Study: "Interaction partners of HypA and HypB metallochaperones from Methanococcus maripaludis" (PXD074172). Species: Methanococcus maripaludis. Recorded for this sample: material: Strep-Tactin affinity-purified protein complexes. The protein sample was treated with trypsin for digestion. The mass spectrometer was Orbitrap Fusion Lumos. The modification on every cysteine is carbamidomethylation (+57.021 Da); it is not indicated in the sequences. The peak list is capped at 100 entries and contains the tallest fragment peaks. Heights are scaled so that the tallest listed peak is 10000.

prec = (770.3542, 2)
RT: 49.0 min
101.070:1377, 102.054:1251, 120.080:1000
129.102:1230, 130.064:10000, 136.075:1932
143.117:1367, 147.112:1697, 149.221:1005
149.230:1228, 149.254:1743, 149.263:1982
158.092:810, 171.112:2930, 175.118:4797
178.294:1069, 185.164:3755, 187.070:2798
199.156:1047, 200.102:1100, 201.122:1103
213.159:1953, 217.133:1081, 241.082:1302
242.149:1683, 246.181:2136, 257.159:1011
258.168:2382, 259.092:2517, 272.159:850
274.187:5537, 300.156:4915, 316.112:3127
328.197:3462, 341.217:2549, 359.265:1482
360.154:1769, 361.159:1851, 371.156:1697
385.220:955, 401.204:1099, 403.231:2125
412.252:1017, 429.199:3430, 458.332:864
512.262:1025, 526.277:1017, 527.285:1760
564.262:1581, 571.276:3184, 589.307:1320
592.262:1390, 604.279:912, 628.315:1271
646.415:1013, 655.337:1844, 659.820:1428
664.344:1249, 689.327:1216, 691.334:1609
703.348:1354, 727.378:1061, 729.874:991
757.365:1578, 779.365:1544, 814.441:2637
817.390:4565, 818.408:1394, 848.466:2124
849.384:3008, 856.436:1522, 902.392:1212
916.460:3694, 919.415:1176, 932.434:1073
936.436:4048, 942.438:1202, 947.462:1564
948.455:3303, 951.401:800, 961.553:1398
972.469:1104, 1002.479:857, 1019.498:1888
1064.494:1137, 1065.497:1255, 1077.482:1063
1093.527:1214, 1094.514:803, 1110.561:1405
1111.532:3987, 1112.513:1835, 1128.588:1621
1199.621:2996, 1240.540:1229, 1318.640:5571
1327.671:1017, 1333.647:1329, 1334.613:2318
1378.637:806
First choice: unidentified